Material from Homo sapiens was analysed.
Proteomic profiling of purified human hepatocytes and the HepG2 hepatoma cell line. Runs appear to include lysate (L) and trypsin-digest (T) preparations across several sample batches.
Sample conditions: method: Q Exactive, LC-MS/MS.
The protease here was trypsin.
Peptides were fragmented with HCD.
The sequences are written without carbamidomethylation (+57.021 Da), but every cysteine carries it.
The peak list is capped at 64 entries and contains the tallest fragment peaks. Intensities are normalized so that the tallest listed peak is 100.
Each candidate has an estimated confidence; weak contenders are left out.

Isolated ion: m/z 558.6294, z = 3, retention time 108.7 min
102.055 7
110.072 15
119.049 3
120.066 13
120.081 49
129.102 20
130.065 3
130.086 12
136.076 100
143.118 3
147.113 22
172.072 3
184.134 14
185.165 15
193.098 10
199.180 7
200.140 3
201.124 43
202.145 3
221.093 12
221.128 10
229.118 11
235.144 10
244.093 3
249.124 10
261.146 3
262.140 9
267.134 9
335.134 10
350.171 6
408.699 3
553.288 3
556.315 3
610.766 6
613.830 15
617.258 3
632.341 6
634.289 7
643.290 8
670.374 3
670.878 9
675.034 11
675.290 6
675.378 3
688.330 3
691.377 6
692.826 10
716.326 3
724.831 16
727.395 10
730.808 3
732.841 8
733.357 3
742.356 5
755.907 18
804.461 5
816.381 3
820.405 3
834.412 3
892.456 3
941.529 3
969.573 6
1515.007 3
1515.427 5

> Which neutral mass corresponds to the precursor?
First m/z − 1.00728, then × 3: 1672.866 Da.

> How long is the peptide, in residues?
Residues: 15.

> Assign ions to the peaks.
Imm-Y (136.076) | int. ID-CO (201.124) | y1 (147.113) | y1-H2O (129.102) | y14++ (755.907) | y11++ (613.830) | Imm-H (110.072) | y1-NH3 (130.086) | b2 (221.093) | int. ID (229.118) | y13++ (727.395) | b3 (335.134) | a2 (193.098) | y2 (262.140) | b6 (634.289) | y6 (691.377) | y7 (804.461) | y10++ (556.315) | b6-NH3 (617.258) | y12++ (670.374) | int. KA (200.140) | y8 (941.529) | b7 (733.357) | int. GN (172.072) | b7-NH3 (716.326)

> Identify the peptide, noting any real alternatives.
YGNIDAVHLKAMVDK
Assignment confidence: secure, 99%

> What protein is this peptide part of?
Glycine dehydrogenase (decarboxylating), mitochondrial (GLDC, P23378), residues 673 to 687.

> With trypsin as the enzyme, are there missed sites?
1 missed: after K10.

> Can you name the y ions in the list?
y1, y2, y6, y7, y8, y10, y11, y12, y13 and y14.